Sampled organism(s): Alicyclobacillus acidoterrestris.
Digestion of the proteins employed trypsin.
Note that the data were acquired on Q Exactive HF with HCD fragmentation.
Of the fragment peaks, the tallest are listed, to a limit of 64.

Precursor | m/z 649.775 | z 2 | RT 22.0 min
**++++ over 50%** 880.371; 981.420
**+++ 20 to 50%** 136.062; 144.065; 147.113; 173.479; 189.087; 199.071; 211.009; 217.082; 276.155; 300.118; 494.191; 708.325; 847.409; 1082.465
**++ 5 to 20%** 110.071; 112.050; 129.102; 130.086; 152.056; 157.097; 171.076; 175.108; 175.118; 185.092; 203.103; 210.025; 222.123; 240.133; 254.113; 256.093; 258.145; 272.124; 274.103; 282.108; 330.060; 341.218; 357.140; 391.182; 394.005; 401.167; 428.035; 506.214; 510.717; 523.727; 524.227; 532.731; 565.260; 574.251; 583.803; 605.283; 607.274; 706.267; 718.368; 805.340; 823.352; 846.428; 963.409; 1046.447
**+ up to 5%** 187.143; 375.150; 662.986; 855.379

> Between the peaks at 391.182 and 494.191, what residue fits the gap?
The gap amounts to 103.009; the matching residue is cysteine (C) at residue mass 103.009.

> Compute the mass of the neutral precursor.
Result 1297.535 Da; calc: (m/z − 1.00728) × 2.

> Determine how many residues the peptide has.
Peptide length = 12 residues.

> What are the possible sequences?
DTTTGDTLCDEK
Confidence: near certain, 99%

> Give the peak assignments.
880.371: y8, 981.420: y9, 189.087: a2, 1082.465: y10, 300.118: b3-18, 494.191: y4, 708.325: y6, 147.113: y1, 276.155: y2, 199.071: b2-18, 217.082: b2, 129.102: y1-18, 258.145: y2-18, 823.352: y7, 130.086: y1-17, 391.182: y3, 175.108: internal-TT-28, 185.092: internal-TT-18, 203.103: internal-TT, 401.167: b4-18, 607.274: y5, 963.409: y9-18, 274.103: internal-TGD, 532.731: y10-18^2+, 805.340: y7-18, 256.093: internal-TGD-18, 375.150: internal-TTGD

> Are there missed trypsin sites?
Zero missed sites.

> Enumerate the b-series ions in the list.
b2.

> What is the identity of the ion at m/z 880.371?
The peak at m/z 880.371 is assigned to y8, which represents the last 8 residues (GDTLCDEK), charge 1+.

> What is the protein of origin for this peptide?
Elongation factor G (fusA, T0BZT0), residues 380 to 391.